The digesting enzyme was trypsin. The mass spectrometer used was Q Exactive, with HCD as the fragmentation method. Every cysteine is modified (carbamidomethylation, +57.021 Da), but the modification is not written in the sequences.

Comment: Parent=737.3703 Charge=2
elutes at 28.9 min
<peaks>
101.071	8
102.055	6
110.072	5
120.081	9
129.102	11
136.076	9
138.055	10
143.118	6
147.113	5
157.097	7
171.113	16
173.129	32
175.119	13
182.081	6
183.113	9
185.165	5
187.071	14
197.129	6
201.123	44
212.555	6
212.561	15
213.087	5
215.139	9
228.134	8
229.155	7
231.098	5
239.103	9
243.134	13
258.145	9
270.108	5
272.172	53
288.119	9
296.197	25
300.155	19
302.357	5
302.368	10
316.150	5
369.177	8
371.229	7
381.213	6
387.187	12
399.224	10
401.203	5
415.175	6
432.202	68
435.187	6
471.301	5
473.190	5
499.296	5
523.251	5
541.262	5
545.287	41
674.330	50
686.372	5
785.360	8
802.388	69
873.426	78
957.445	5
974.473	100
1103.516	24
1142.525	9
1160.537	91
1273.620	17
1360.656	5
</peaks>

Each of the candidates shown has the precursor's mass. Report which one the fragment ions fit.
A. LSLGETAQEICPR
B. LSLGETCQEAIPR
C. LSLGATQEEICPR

Answer: A

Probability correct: 99%
Assigned peaks:
974.47	y(8)
1160.54	y(10)
873.43	y(7)
802.39	y(6)
432.20	y(3)
272.17	y(2)
674.33	y(5)
201.12	b(2)
545.29	y(4)
173.13	a(2)
296.20	b(3)-H2O
1103.52	y(9)
300.16	internal LGE
1273.62	y(11)
171.11	internal LG
187.07	internal GE
243.13	internal EI
175.12	y(1)
387.19	internal SLGE
1142.53	y(10)-H2O
183.11	b(2)-H2O
215.14	internal EI-CO
258.15	internal SLG
288.12	internal GET
785.36	y(6)-NH3
101.07	imm Q
371.23	b(4)
102.06	imm E
143.12	internal LG-CO
415.18	y(3)-NH3
401.20	internal LGET
231.10	internal ET
1360.66	y(12)
270.11	internal GET-H2O
957.45	y(8)-NH3
213.09	internal ET-H2O